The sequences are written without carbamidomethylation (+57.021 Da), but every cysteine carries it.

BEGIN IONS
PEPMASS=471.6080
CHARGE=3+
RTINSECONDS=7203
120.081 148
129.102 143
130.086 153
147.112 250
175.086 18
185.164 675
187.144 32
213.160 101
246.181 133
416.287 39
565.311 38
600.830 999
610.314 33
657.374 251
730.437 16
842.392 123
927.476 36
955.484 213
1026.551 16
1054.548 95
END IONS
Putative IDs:
#1 VIAGREELEGLVK 0.99
Modifications: none | Molecular formula: C62H109N17O20 | Precursor mass error: -0.9 ppm | Cleavages seen: 7 of 12 | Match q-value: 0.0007 | From protein: Pyridoxine/pyridoxamine 5'-phosphate oxidase (pdxH, Q88NS5) | Protein positions: 146-158 | Organism: Pseudomonas putida | Residues the ladder does not order: G4-E9
Assignments: {"y11 2+": 600.830, "a2": 185.164, "y12 2+": 657.374, "y1": 147.112, "y1-NH3": 130.086, "y1-H2O": 129.102, "y2": 246.181, "b2": 213.160, "b10": 1054.548, "y4": 416.287, "y10 2+": 565.311, "a10": 1026.551}

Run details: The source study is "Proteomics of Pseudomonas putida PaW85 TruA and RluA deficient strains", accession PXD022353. The sample was prepared from Pseudomonas putida KT2440. Sample details: strain: PaW85 (KT2440 isogenic); material: whole cells; genotype: wild type; medium: M9 glucose + casamino acids; time: mid-log phase. Digestion was done with trypsin. The data come from LTQ Orbitrap XL.